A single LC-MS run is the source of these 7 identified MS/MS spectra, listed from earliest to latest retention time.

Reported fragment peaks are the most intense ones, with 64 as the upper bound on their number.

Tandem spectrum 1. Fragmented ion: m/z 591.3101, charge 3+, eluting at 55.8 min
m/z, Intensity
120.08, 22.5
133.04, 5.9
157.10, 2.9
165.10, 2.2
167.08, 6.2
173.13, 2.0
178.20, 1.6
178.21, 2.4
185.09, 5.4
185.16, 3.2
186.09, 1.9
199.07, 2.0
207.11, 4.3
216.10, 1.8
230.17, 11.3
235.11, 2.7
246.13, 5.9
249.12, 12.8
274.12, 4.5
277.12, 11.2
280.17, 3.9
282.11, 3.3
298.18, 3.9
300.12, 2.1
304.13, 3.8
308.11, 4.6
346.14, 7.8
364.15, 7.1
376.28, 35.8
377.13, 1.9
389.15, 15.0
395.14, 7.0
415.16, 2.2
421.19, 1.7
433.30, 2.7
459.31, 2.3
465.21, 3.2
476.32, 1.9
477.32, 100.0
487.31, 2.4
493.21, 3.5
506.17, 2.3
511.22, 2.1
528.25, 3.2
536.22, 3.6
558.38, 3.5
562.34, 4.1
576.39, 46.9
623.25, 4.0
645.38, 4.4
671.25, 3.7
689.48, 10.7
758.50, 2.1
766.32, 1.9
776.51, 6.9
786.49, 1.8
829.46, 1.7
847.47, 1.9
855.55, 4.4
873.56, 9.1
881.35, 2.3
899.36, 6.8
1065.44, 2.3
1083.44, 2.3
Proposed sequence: FESFC[Carbamidomethyl]LDPSLVTK[TMT6plex]
Confidence: 99%
Modifications: carbamidomethylation on C5 and a TMT 6/10/11-plex tag on K13
Mass error: +1.1 ppm
Matched peaks:
y1+ +K[TMT6plex] 376.28
y2+ +T 477.32
y3+ +V 576.39
y4+ +L 689.48
y5+ +S 776.51
y6+ +P 873.56
b2+ +FE 277.12
b3+ +S 364.15
b4+ +F 511.22
b5+ +C[Carbamidomethyl] 671.25
b7+ +LD 899.36
b9+ +PS 1083.44
y2-H2O+ 459.31
y3-H2O+ 558.38
y5-H2O+ 758.50
y6-H2O+ 855.55
b3-H2O+ 346.14
b4-H2O+ 493.21
b6-H2O+ 766.32
b7-H2O+ 881.35
b9-H2O+ 1065.44
a2+ 249.12
int PS-CO 157.10
int PS-H2O 167.08
int PS 185.09
int SF-CO 207.11
int SF 235.11
int C[Carbamidomethyl]L-CO 246.13
int C[Carbamidomethyl]L 274.12
int PSL-H2O 280.17
int DPS-H2O 282.11
int PSL 298.18
int DPS 300.12
int FC[Carbamidomethyl] 308.11
int SFC[Carbamidomethyl]-H2O 377.13
int C[Carbamidomethyl]LD 389.15
int SFC[Carbamidomethyl] 395.14
int FC[Carbamidomethyl]L 421.19
int FC[Carbamidomethyl]LD 536.22
imm(F) 120.08
imm(C(cam)) 133.04
whole tag 230.17

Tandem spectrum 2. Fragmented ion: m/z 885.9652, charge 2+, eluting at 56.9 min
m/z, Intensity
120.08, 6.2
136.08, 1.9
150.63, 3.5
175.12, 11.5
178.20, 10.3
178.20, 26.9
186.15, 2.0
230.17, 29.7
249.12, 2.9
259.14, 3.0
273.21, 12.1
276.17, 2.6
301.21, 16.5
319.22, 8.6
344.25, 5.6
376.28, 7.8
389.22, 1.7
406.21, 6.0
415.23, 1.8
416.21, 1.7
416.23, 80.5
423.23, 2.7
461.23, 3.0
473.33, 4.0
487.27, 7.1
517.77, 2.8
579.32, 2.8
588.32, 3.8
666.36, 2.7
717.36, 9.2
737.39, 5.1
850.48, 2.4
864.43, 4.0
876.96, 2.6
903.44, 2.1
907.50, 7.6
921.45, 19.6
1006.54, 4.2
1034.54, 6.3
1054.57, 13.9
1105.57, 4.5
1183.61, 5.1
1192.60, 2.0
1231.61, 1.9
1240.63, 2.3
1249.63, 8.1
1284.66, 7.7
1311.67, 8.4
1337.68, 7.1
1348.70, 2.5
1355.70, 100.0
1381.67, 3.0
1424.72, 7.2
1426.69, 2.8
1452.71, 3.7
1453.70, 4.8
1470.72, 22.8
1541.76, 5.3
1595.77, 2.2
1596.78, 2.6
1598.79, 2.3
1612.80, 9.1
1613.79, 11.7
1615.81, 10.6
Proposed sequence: [TMT6plex]-AN[Deamidated]ATEFGLASGVFTR
Confidence: 99%
Modifications: a TMT 6/10/11-plex tag on the N-terminus and deamidation on N2
Mass error: +0.4 ppm
Matched peaks:
y1+ +R 175.12
y2+ +T 276.17
y3+ +F 423.23
y5+ +GV 579.32
y6+ +S 666.36
y7+ +A 737.39
y8+ +L 850.48
y9+ +G 907.50
y10+ +F 1054.57
y11+ +E 1183.61
y12+ +T 1284.66
y13+ +A 1355.70
y14+ +N[Deamidated] 1470.72
b1+ +[TMT6plex]-A 301.21
b2+ +N[Deamidated] 416.23
b3+ +A 487.27
b4+ +T 588.32
b5+ +E 717.36
b6+ +F 864.43
b7+ +G 921.45
b8+ +L 1034.54
b9+ +A 1105.57
b10+ +S 1192.60
b11+ +G 1249.63
b12+ +V 1348.70
y2-NH3+ 259.14
y3-NH3+ 406.21
y13-H2O+ 1337.68
y14-H2O+ 1452.71
y14-NH3+ 1453.70
b7-H2O+ 903.44
b11-H2O+ 1231.61
a1+ 273.21
a8+ 1006.54
p-H2O++ 876.96
int FT 249.12
int FGLA 389.22
imm(F) 120.08
whole tag 230.17

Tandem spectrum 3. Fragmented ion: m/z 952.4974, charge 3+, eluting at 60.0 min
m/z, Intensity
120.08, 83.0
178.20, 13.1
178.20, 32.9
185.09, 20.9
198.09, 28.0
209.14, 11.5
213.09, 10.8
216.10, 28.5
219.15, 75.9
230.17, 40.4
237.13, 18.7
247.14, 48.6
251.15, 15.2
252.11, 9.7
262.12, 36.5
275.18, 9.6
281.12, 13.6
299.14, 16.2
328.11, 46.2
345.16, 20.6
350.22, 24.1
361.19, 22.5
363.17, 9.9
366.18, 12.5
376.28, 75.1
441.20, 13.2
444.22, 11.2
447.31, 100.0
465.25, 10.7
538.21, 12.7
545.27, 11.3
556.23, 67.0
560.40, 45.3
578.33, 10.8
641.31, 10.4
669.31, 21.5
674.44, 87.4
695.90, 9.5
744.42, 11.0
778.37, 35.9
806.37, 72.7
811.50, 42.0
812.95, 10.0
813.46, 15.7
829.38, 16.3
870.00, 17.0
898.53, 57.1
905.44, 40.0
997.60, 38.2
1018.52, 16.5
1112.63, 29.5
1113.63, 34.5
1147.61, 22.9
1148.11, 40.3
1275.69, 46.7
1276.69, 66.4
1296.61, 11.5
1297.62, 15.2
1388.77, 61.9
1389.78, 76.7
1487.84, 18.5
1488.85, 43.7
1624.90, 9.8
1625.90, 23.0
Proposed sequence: VFNTTPDDLDLHVIYDVSHNIAK[TMT6plex]
Confidence: 99%
Modifications: a TMT 6/10/11-plex tag on K23
Mass error: -0.0 ppm
Matched peaks:
y1+ +K[TMT6plex] 376.28
y2+ +A 447.31
y3+ +I 560.40
y4+ +N 674.44
y5+ +H 811.50
y6+ +S 898.53
y7+ +V 997.60
y8+ +D 1112.63
y9+ +Y 1275.69
y10+ +I 1388.77
y11+ +V 1487.84
y11++ 744.42
y12+ +H 1624.90
y12++ 812.95
b2+ +VF 247.14
b3+ +N 361.19
b4-H2O+ 444.22
b5-H2O+ 545.27
a2+ 219.15
int PD-CO 185.09
int NT-H2O 198.09
int HV-CO 209.14
int PD 213.09
int NT 216.10
int HV 237.13
int LH 251.15
int HN 252.11
int FN 262.12
int PDD 328.11
int FNT-H2O 345.16
int LHV 350.22
int FNT 363.17
int DLH 366.18
int PDDL 441.20
int DLHV 465.25
int PDDLD 556.23
int PDDLDL 669.31
imm(F) 120.08
whole tag 230.17
y12++ iso1 813.46
y8+ iso1 1113.63
y9+ iso1 1276.69
y10+ iso1 1389.78

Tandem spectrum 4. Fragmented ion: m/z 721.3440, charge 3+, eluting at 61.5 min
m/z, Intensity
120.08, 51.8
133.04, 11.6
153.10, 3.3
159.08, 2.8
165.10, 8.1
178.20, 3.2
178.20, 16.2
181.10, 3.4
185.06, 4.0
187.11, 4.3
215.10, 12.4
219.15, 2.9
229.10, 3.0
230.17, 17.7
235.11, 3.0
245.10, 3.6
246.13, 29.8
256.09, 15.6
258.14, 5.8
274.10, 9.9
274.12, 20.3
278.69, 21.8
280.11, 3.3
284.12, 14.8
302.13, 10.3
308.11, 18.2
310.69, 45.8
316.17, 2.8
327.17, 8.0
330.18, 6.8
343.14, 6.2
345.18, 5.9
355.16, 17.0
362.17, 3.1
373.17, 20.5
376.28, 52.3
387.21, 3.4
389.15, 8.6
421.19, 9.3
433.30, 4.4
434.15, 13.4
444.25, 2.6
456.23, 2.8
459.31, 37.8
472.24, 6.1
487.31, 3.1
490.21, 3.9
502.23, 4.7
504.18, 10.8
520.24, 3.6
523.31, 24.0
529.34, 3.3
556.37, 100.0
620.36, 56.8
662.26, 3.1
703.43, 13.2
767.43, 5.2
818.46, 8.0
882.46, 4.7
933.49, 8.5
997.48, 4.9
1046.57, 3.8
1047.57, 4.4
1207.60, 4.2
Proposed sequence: VDSAVFC[Carbamidomethyl]LC[Carbamidomethyl]LDDFPM[Oxidation]K[TMT6plex]
Confidence: 99%
Modifications: carbamidomethylation on C7, carbamidomethylation on C9, oxidation on M15 and a TMT 6/10/11-plex tag on K16
Mass error: +0.2 ppm
Matched peaks:
y1+ +K[TMT6plex] 376.28
y2+ +M[Oxidation] 523.31
y3+ +P 620.36
y3++ 310.69
y4+ +F 767.43
y5+ +D 882.46
y6+ +D 997.48
b2+ +VD 215.10
b3+ +S 302.13
b4+ +A 373.17
b5+ +V 472.24
y2-CH4SO+ 459.31
y3-CH4SO+ 556.37
y3-CH4SO++ 278.69
y4-CH4SO+ 703.43
y5-CH4SO+ 818.46
y6-CH4SO+ 933.49
y7-CH4SO+ 1046.57
b3-H2O+ 284.12
b4-H2O+ 355.16
a2+ 187.11
a4+ 345.18
a5+ 444.25
int DSA-H2O 256.09
int SAV 258.14
int DSA 274.10
int LC[Carbamidomethyl]L 387.21
int C[Carbamidomethyl]LD 389.15
int FC[Carbamidomethyl]L 421.19
int C[Carbamidomethyl]LC[Carbamidomethyl] 434.15
int LC[Carbamidomethyl]LD 502.23
int C[Carbamidomethyl]LDD 504.18
imm(F) 120.08
imm(C(cam)) 133.04
whole tag 230.17
y7-CH4SO+ iso1 1047.57

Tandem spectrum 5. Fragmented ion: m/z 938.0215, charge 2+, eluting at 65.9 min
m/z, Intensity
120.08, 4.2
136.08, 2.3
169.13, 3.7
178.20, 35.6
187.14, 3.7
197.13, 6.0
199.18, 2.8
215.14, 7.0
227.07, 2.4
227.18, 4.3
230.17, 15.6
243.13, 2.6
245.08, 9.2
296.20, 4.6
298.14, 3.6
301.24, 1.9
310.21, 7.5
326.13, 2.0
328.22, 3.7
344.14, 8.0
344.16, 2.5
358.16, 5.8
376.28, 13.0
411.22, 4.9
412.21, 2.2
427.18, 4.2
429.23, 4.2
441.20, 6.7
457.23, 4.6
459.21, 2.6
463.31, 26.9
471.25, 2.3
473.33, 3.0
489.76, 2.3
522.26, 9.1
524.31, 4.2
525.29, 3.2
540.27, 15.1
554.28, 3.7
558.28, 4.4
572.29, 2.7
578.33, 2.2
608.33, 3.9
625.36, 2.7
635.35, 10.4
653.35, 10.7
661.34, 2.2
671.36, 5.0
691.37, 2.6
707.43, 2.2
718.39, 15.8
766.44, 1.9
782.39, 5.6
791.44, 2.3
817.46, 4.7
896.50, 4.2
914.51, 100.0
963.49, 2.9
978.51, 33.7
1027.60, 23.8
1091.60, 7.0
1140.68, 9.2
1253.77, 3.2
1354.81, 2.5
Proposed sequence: EDVLTLLLPVM[Oxidation]GDSK[TMT6plex]
Confidence: 99%
Modifications: oxidation on M11 and a TMT 6/10/11-plex tag on K15
Mass error: +0.6 ppm
Matched peaks:
y1+ +K[TMT6plex] 376.28
y2+ +S 463.31
y3+ +D 578.33
y4+ +G 635.35
y5+ +M[Oxidation] 782.39
y7+ +PV 978.51
y7++ 489.76
y8+ +L 1091.60
b2+ +ED 245.08
b3+ +V 344.14
b4+ +L 457.23
b5+ +T 558.28
b6+ +L 671.36
y5-CH4SO+ 718.39
y6-CH4SO+ 817.46
y7-CH4SO+ 914.51
y8-CH4SO+ 1027.60
y9-CH4SO+ 1140.68
y10-CH4SO+ 1253.77
y11-CH4SO+ 1354.81
b2-H2O+ 227.07
b3-H2O+ 326.13
b5-H2O+ 540.27
b6-H2O+ 653.35
b7-H2O+ 766.44
a4+ 429.23
int LPV 310.21
int LTL 328.22
int PVM[Oxidation] 344.16
whole tag 230.17

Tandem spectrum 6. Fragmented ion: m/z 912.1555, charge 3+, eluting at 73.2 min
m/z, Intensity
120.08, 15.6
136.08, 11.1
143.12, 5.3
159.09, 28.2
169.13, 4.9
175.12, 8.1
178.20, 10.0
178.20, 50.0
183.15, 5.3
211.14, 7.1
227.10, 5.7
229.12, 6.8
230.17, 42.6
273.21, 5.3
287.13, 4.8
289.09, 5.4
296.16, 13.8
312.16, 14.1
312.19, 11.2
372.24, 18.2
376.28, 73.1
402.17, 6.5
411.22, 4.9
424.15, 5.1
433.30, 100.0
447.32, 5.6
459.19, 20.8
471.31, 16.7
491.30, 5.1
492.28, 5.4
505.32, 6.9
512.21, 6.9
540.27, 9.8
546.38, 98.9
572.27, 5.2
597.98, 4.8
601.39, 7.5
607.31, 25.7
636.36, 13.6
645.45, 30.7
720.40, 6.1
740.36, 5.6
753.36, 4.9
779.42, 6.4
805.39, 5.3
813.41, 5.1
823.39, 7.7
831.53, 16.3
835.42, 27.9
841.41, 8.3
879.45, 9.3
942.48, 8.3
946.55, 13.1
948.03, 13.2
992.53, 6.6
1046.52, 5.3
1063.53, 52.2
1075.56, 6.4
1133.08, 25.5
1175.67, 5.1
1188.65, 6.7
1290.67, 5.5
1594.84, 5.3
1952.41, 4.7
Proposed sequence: TGQGDAPLTPPTPVDLDLDWVLGK[TMT6plex]
Confidence: 90%
Modifications: a TMT 6/10/11-plex tag on K24
Mass error: +0.7 ppm
Matched peaks:
y1+ +K[TMT6plex] 376.28
y2+ +G 433.30
y3+ +L 546.38
y4+ +V 645.45
y5+ +W 831.53
y6+ +D 946.55
b3+ +TGQ 287.13
b8+ 740.36
b9+ +T 841.41
b6-H2O+ 512.21
b9-H2O+ 823.39
a9+ 813.41
int PL-CO 183.15
int PL 211.14
int DL 229.12
int TPP 296.16
int PVD 312.16
int PLT 312.19
int PPTPV 492.28
int PVDLD 540.27
int PPTPVD 607.31
imm(W) 159.09
whole tag 230.17

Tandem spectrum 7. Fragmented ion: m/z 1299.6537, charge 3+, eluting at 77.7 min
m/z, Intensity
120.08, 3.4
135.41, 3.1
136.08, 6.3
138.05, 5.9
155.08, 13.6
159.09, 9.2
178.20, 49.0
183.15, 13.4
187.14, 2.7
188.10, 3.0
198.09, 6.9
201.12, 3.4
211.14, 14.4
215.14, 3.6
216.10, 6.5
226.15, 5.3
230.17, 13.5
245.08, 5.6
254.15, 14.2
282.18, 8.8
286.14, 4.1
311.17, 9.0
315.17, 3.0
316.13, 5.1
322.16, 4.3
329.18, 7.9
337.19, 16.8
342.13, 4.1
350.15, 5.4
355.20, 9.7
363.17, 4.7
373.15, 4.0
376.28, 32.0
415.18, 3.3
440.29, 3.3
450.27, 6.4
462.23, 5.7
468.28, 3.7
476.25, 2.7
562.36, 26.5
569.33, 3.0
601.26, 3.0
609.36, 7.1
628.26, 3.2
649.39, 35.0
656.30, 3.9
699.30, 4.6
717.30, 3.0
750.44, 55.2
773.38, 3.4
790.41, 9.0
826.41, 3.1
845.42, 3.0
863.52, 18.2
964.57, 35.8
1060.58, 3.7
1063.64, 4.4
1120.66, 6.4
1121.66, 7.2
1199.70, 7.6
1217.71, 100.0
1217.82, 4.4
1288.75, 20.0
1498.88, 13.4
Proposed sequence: NTIFTNVAETSDGGVYWEGIDEPLAPGVTITSWK[TMT6plex]
Confidence: 90%
Modifications: a TMT 6/10/11-plex tag on K34
Mass error: +0.9 ppm
Matched peaks:
y1+ +K[TMT6plex] 376.28
y2+ +W 562.36
y3+ +S 649.39
y4+ +T 750.44
y5+ +I 863.52
y6+ +T 964.57
y7+ +V 1063.64
y8+ +G 1120.66
y9+ +P 1217.71
y9++ 609.36
y10+ +A 1288.75
y12+ +PL 1498.88
b2+ +NT 216.10
b3+ +I 329.18
b4+ +F 476.25
b7+ +TNV 790.41
y9-H2O+ 1199.70
b2-H2O+ 198.09
b3-H2O+ 311.17
b7-NH3+ 773.38
a2+ 188.10
int PG 155.08
int PL-CO 183.15
int TI-CO 187.14
int VT 201.12
int PL 211.14
int TI 215.14
int DE 245.08
int PGV 254.15
int PLA 282.18
int GID 286.14
int TNV 315.17
int WE 316.13
int YW-CO 322.16
int DEP 342.13
int YW 350.15
int PGVT 355.20
int FTN 363.17
int WEG 373.15
int EGID 415.18
int FTNV 462.23
int PGVTI 468.28
int PGVTIT 569.33
imm(F) 120.08
imm(Y) 136.08
imm(W) 159.09
whole tag 230.17
y8+ iso1 1121.66

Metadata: This sample is of Mus musculus origin. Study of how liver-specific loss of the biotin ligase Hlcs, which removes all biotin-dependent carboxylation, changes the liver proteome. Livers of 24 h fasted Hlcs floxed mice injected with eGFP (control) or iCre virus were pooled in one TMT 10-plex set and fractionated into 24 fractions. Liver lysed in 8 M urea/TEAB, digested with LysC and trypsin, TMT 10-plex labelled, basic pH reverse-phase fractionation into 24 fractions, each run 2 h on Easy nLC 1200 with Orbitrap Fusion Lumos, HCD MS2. Conditions of this sample: run type: fraction series; material: liver; genotype: Hlcs floxed; time: 24 h fasted; tmt mix: eGFP-injected control and iCre-injected Hlcs liver knockout; fraction: 2. Digestion of the proteins employed trypsin. Tandem mass spectra were obtained on Orbitrap Fusion Lumos by means of HCD fragmentation.